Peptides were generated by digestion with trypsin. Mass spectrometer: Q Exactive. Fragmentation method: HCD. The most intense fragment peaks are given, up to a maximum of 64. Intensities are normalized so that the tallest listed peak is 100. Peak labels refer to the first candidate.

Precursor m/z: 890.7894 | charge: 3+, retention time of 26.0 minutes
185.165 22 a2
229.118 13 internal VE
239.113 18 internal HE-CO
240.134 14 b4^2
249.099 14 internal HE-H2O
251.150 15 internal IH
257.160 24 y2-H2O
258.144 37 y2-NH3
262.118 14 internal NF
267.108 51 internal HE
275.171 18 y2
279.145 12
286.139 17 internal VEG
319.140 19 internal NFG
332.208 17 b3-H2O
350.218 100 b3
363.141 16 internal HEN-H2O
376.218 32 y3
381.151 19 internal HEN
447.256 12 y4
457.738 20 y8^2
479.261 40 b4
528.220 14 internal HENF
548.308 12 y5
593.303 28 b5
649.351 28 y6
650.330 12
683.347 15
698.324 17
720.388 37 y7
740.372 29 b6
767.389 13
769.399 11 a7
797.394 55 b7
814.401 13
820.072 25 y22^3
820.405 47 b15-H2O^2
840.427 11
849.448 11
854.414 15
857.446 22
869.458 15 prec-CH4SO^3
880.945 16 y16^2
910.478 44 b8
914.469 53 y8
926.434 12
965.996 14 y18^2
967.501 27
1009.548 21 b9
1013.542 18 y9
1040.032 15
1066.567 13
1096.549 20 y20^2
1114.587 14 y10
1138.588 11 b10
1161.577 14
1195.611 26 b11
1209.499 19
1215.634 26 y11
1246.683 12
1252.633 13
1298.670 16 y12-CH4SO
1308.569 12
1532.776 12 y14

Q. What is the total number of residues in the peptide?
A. 24 residues in total.

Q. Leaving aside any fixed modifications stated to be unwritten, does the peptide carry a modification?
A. Yes, as follows: oxidation on M13 and carbamidomethylation on H17.

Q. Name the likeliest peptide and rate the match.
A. VIHENFGIVEGLM[Oxidation]TTVH[Carbamidomethyl]ATTATQK - 90%